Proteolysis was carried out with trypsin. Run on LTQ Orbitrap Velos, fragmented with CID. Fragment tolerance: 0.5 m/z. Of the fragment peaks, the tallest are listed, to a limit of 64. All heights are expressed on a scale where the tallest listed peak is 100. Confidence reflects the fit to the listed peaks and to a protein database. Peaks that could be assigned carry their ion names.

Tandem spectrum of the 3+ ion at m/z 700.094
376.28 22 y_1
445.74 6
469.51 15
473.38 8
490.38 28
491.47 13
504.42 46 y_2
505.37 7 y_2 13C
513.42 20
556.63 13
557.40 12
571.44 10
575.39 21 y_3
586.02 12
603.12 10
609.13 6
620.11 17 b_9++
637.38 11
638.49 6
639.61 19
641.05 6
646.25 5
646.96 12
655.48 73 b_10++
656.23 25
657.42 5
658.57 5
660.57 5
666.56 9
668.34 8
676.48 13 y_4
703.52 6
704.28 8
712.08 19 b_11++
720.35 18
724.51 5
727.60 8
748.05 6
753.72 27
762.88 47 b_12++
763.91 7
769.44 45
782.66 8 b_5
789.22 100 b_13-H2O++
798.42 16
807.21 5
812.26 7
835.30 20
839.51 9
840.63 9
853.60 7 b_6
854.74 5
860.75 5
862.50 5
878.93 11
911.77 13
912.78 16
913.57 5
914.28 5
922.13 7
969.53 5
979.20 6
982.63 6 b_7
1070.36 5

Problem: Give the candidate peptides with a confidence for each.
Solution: (tmt)-VLLQVAEQQALTAQK(tmt) (confidence 0.99)

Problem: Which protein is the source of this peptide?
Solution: Band 7 domain-containing protein (PCAL00307_LOCUS4880, A0A7S3ZP35), residues 307 to 321.